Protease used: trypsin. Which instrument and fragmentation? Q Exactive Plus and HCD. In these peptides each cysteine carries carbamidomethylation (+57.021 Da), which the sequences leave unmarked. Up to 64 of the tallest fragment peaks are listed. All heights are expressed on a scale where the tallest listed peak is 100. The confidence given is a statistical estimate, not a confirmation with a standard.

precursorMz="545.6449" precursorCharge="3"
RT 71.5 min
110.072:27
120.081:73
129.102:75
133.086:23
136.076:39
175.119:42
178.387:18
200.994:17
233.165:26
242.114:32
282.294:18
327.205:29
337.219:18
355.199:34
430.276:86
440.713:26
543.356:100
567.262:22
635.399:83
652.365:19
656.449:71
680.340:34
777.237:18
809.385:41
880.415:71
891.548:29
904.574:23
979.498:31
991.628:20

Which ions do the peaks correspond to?
m/z 110.07: immonium H
m/z 175.12: y1+
m/z 430.28: y4+
m/z 440.71: b9++
m/z 543.36: y5+
m/z 567.26: b6+
m/z 656.45: y6+
m/z 680.34: b7+
m/z 809.39: b8+
m/z 880.42: b9+
m/z 979.50: b10+

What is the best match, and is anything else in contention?
AAHSAELEAVLLALAR, 99%

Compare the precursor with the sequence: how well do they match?
The calculated m/z equals 545.6457; accordingly, the error equals -1.4 ppm.